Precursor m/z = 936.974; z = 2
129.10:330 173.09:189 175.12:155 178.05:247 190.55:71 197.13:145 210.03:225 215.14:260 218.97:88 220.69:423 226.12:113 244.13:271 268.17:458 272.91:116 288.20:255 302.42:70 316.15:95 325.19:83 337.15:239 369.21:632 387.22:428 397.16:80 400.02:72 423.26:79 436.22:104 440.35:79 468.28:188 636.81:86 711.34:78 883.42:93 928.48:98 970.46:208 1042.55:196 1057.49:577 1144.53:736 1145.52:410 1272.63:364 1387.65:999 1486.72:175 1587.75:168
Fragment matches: 1387.65 (y12) | 1144.53 (y10) | 369.21 (b4-H2O) | 1057.49 (y9) | 268.17 (b3-H2O) | 387.22 (b4) | 1272.63 (y11) | 244.13 (DK internal) | 215.14 (TL internal) | 288.20 (y2) | 970.46 (y8) | 173.09 (b2) | 468.28 (b5-H2O) | 1486.72 (y13) | 1587.75 (y14) | 175.12 (y1) | 197.13 (TL-H2O internal) | 316.15 (TVD internal) | 883.42 (y7) | 636.81 (y11++) | 711.34 (y5)
Match: ATLTVDKSSSATYMELR
Confidence: 99%
Close rivals: none found
Modified residues: none; Formula: C79H133N21O29S; Matched intensity: 68%; Bonds covered: 12 of 16; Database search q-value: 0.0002; Measured neutral mass: 1871.933 Da; Stretches of unproven order: A1-T2, A11-T12, Y13-E15

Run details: The protease used was trypsin. Acquired on Orbitrap Fusion. Fragments with a clear isotope pattern were recalculated as singly charged ions.